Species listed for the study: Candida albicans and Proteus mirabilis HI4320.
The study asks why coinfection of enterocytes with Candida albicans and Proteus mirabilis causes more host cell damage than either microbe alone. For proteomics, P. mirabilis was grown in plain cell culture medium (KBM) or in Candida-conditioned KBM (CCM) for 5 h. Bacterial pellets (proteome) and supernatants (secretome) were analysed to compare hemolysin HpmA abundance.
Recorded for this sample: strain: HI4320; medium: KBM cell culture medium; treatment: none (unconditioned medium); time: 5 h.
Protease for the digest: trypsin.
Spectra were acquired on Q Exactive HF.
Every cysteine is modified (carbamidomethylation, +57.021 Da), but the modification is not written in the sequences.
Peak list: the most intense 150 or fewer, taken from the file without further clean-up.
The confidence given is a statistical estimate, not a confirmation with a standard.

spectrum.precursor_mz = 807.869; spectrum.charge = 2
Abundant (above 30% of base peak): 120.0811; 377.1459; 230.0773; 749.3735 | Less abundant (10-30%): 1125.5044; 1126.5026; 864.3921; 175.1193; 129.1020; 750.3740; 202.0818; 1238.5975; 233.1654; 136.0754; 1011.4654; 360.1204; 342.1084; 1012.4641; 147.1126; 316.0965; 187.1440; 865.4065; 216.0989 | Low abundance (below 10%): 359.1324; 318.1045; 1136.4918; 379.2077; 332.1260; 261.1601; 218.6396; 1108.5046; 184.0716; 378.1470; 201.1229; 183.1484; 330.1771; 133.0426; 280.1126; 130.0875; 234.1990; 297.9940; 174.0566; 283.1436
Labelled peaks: 120.0811 [immonium F], 175.1193 [y1], 202.0818 [a2], 230.0773 [b2], 233.1654 [int. FI-CO], 261.1601 [int. FI], 359.1324 [b3-H2O], 360.1204 [b3-NH3], 377.1459 [b3], 378.1470 [b3 13C], 379.2077 [y3], 749.3735 [y7], 750.3740 [y7 13C], 864.3921 [y8], 1011.4654 [y9], 1012.4641 [y9 13C], 1125.5044 [y10], 1126.5026 [y10 13C], 1238.5975 [y11]
Candidate peptides:
1) NDFINFDGNAQGFR	secure
Chemical formula: C71H99N21O23
Protein match: Deoxyguanosinetriphosphate triphosphohydrolase (PMI3501, B4F2R6)
Residues: 156-169
Protein's organism: Proteus mirabilis
Order not shown by the fragments: N1-D2, G8-Q11, G12-F13